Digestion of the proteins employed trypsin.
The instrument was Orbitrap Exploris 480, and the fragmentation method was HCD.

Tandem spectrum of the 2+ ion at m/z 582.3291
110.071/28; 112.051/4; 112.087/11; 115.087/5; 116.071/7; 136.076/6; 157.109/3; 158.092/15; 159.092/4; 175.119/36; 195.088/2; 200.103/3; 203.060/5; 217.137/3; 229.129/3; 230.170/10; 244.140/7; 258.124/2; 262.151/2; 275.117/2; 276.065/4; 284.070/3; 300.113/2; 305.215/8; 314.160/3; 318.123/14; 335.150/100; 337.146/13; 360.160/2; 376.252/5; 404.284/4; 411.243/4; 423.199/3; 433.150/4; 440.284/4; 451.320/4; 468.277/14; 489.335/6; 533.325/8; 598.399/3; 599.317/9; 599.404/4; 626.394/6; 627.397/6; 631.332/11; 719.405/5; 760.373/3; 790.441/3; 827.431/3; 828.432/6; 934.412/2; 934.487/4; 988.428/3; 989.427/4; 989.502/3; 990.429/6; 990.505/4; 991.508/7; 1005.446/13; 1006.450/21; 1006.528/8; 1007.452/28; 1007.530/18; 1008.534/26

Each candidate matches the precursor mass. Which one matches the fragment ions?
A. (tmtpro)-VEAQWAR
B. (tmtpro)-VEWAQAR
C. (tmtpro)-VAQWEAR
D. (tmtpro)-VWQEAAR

(B)
Matched b and y fragment ions: 5 for A, 7 for B, 3 for C and 3 for D.

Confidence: 95%
What each peak is: 175.119 is y(1); 158.092 is y(1)-NH3; 631.332 is y(5); 112.087 is imm. R-NH3; 533.325 is b(2); 305.215 is cleaved tag; 719.405 is b(3); 159.092 is imm. W; 404.284 is b(1); 790.441 is b(4); 157.109 is y(1)-H2O; 229.129 is y(2)-NH3; 760.373 is y(6)